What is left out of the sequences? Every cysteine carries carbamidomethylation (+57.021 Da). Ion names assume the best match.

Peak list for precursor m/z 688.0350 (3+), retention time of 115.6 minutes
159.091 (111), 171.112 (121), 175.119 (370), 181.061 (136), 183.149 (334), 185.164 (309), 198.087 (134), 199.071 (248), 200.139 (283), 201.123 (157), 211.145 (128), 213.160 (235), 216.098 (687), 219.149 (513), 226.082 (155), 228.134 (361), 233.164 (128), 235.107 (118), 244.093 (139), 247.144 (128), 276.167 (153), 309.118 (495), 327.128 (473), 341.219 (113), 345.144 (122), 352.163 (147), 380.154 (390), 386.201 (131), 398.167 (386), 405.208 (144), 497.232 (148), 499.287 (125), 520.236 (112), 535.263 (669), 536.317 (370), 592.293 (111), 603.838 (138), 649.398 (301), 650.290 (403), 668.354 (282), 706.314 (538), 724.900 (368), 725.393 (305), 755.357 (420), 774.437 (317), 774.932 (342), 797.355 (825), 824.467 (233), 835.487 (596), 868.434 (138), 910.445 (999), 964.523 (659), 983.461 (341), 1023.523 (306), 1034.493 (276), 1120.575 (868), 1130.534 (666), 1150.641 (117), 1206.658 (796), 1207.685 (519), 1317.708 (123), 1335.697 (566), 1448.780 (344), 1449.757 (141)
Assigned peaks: y1+ at 175.119; y2+ at 276.167; y4+ at 536.317; y5+ at 649.398; y6+ at 835.487; y7+ at 964.523; y10+ at 1206.658; y10++ at 603.838; y11+ at 1335.697; y11++ at 668.354; y12+ at 1448.780; y12++ at 724.900; y13++ at 774.437; b2+ at 244.093; b3+ at 345.144; y11-H2O+ at 1317.708; b2-H2O+ at 226.082; b3-H2O+ at 327.128; b4-H2O+ at 398.167; b5-H2O+ at 497.232; a2+ at 216.098; internal-NTAV at 386.201; imm W at 159.091; y13++ M+1 at 774.932
Candidates, best first: {"ENTAVVIEGGKEWLFLTR": "high, 99%"}
Calculated monoisotopic mass: 2061.0895 Da | Error: -3.1 ppm | Intensity explained: 39% | Bonds covered: 12 of 17 | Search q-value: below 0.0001 | Protein match: Uncharacterized protein (MEDL_66668, A0A8S3VEZ7) | Residues: 63-80 | Species: Mytilus edulis | Measured neutral mass: 2061.083 Da | Residues whose order the peaks leave open: E1-N2, A4-V5, G9-K11, F15-L16

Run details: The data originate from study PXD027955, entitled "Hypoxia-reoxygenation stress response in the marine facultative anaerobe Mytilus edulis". Sample: Mytilus edulis. Conditions of this sample: material: digestive gland mitochondria; extract: phosphoprotein enrichment; treatment: hypoxia-reoxygenation (10 min anoxia, 15 min reoxygenation). The proteins had been digested by trypsin. Run on Q Exactive.